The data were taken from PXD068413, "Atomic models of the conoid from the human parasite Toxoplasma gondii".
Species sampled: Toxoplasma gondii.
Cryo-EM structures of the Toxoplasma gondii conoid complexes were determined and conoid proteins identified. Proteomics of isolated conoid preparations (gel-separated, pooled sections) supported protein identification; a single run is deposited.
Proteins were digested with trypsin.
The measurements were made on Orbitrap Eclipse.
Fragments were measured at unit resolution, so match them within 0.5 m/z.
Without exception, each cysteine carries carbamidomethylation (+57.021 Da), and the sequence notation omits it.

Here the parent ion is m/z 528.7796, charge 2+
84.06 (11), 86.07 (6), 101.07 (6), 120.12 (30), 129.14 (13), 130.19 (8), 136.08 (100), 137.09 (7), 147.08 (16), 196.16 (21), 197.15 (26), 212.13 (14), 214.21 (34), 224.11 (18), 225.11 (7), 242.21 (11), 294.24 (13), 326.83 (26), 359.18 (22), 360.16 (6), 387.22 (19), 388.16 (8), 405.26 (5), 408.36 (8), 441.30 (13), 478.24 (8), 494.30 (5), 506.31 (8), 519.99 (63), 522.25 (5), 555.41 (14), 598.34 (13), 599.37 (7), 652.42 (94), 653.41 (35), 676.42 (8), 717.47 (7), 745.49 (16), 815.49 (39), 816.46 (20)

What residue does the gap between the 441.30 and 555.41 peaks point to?
Here the gap is 114.11, a match for asparagine (N) with its residue mass of 114.04.

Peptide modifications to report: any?
Modifications to report: none.

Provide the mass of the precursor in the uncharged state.
M = (m/z − 1.00728) × 2 = 1055.545 Da.

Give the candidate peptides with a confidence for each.
* QLYPNFFK, confident, 99%

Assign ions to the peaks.
immonium L/I 86.07, a1 101.07, immonium F 120.12, y1-18 129.14, immonium Y 136.08, y1 147.08, a2 214.21, b2-18 224.11, b2 242.21, y2 294.24, y5^2+ 326.83, b3-18 387.22, b3 405.26, y6^2+ 408.36, y3 441.30, prec-18^2+ 519.99, y4 555.41, b5-18 598.34, y5 652.42, y5 M+1 653.41, b6-18 745.49, y6 815.49, y6 M+1 816.46

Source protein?
Bax inhibitor 1, related protein (TGME49_255895, S8F3E8), residues 21 to 28.

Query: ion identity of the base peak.
At m/z 136.08: immonium Y, corresponding to the immonium ion of tyrosine.

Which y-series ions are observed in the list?
y1, y2, y3, y4, y5 and y6.